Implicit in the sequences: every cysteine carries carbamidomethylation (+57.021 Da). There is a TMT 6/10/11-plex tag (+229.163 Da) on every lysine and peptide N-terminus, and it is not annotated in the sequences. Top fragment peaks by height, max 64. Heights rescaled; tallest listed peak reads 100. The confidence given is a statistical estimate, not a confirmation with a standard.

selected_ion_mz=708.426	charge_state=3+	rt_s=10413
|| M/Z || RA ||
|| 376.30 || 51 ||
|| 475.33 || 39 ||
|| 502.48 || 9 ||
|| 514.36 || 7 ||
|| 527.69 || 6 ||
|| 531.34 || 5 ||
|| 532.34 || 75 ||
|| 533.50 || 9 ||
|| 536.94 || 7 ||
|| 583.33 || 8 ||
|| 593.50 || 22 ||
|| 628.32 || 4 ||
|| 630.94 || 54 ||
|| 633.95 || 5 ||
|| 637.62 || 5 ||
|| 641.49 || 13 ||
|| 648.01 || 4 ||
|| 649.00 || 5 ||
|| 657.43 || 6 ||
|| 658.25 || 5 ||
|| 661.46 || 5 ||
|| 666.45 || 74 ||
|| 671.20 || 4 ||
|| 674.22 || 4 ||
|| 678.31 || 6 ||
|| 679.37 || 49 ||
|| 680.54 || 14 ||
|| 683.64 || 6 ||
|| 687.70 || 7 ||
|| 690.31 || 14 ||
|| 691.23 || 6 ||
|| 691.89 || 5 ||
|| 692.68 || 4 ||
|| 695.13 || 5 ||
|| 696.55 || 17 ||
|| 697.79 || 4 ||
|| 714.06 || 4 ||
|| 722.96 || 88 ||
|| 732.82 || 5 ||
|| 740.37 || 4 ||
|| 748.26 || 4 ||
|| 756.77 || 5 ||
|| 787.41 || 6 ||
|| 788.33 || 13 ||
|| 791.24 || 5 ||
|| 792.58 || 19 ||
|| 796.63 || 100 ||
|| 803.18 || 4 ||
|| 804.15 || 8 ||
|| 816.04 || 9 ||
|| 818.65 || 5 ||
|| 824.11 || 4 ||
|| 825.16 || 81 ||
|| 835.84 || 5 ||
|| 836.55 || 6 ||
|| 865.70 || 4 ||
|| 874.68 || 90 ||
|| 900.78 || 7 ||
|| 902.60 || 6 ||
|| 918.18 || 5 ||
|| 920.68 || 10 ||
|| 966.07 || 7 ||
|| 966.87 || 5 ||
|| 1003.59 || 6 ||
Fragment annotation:
376.30 → y1 +K
475.33 → y2 +V
532.34 → y3 +G
679.37 → y4 +F
792.58 → y5 +I
920.68 → y7 +GA
641.49 → b4
788.33 → b5 +F
1003.59 → b7 +NT
502.48 → b7++
630.94 → b10++ +SLG
666.45 → b11++ +A
722.96 → b12++ +I
796.63 → b13++ +F
825.16 → b14++ +G
874.68 → b15++ +V
593.50 → b9-H2O++
816.04 → b14-H2O++
533.50 → y3 M+1
680.54 → y4 M+1
Candidates: {"ANIIFNTSLGAIFGVK": "99%"}
Modified residues: only the fixed ones
Explained intensity: 76%
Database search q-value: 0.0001
Species: Homo sapiens
Precursor neutral mass: 2122.256 Da

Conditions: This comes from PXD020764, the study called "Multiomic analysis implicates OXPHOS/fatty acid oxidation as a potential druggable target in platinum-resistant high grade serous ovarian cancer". The sample originates from Homo sapiens. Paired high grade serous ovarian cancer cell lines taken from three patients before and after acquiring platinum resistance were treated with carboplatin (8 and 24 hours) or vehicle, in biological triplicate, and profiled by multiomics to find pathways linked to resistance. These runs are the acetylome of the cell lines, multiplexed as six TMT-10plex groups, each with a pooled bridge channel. Experimental condition: material: cells; health: high grade serous ovarian cancer; extract: acetyl-lysine peptide enrichment (acetylome); multiplexed conditions: cell line pairs (platinum-sensitive and resistant), carboplatin 8 h, 24 h or vehicle, plus bridge channel. Protease: trypsin. The fragmentation method was CID, and the measurements were made on Orbitrap Fusion. MS2 resolution: low (0.5 m/z tolerance).